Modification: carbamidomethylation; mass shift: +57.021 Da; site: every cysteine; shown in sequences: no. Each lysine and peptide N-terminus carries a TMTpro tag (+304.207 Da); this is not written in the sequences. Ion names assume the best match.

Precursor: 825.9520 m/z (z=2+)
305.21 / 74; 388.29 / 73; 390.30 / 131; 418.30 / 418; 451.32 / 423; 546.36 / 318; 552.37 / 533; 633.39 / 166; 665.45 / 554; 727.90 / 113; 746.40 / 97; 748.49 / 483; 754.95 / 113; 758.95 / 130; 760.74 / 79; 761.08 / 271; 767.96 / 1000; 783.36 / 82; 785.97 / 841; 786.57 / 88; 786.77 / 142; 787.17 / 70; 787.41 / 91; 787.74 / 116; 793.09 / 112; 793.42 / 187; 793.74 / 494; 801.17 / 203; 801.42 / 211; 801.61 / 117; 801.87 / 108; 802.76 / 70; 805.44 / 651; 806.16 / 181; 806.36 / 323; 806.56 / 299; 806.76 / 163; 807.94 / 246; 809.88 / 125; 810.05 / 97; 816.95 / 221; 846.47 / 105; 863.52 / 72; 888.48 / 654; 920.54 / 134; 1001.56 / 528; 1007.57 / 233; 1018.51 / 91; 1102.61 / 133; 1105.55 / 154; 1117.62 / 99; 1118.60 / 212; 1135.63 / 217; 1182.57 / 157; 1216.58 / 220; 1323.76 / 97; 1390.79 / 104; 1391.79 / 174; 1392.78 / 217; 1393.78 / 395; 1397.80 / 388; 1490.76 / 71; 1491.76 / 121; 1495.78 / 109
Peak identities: 451.32 y1; 552.37 y2; 665.45 y3; 846.47 y4; 1018.51 y6; 1105.55 y7; 418.30 b1; 546.36 b2; 633.39 b3; 805.44 b5; 748.49 y4-H3PO4; 863.52 y5-H3PO4; 920.54 y6-H3PO4; 1007.57 y7-H3PO4; 1135.63 y8-H3PO4; 1216.58 y8-NH3; 888.48 b6-H3PO4; 1001.56 b7-H3PO4; 1102.61 b8-H3PO4; 1182.57 b8-H2O; 390.30 a1; 816.95 prec-H2O^2; 305.21 whole tag
Peptide candidates:
1) IQSGDT[+79.9663]ITK (confidence 99%)
Modified residues: phosphorylation on T6 | Molecular formula: C56[13C]14H122N13[15N]4O25P | Calculated mass: 1649.8886 Da | Precursor mass error: +0.5 ppm | Matched intensity: 45% | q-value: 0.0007 | Source protein: Eukaryotic translation initiation factor 3 subunit A (PF3D7_1212700, Q8I5S6) | Protein's organism: Plasmodium falciparum | Residues whose order the peaks leave open: G4-D5

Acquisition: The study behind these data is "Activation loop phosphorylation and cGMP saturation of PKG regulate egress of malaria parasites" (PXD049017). The biological material was derived from Plasmodium falciparum 3D7. The sample: strain: 3D7; material: schizonts; treatment: compound 2 for 2 h then washout for 15 min; extract: phosphopeptides (SMOAC TiO2 and Fe-NTA), high pH reversed-phase fraction; tmt mix: PKG-GFP control, pkg T695A and pkg T695E lines (rapamycin treated), 3 biological x 2 technical replicates; fraction: 4. The peptides come from proteins digested with trypsin. The spectra come from Orbitrap Eclipse, and fragmentation was by CID.